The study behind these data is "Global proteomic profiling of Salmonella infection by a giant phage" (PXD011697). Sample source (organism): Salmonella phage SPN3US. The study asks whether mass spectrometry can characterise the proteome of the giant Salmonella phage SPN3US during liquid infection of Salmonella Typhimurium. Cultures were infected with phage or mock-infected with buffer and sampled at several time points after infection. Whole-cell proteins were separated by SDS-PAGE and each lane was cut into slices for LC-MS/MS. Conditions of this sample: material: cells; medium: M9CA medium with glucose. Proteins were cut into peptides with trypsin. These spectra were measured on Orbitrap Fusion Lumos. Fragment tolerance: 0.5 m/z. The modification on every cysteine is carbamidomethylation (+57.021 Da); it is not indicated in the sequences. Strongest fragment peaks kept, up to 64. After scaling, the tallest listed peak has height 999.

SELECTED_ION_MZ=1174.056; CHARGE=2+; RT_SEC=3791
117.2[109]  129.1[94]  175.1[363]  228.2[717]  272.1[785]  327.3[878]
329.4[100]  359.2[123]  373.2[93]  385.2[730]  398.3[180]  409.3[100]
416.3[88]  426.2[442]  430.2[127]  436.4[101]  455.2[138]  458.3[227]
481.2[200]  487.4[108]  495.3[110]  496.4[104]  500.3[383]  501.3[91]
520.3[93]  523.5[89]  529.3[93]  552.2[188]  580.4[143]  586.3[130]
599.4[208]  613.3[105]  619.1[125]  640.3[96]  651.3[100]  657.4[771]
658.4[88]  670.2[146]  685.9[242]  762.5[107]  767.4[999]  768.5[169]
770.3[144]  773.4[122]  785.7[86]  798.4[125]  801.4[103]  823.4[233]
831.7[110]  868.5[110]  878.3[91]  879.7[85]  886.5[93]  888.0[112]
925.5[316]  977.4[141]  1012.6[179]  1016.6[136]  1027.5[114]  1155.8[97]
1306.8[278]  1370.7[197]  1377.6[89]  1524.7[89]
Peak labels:
175.1: y1
228.2: b2
272.1: y2
327.3: b3
385.2: y3
398.3: a4
409.3: b4-17
426.2: b4
500.3: y4
501.3: y4+i
529.3: a5
580.4: y11(2+)
599.4: y5
685.9: y13(2+)
767.4: y7
768.5: y7+i
868.5: y8
878.3: a8
925.5: y9
977.4: b9
1012.6: y10
1370.7: y13
Ranking:
#1 VQVVMSDM(ox)APNM(ox)SGTPAVDIPR (prob. 80%)
#2 VQVVM(ox)SDMAPNM(ox)SGTPAVDIPR (prob. 15%)
These differ only in where the modification sits.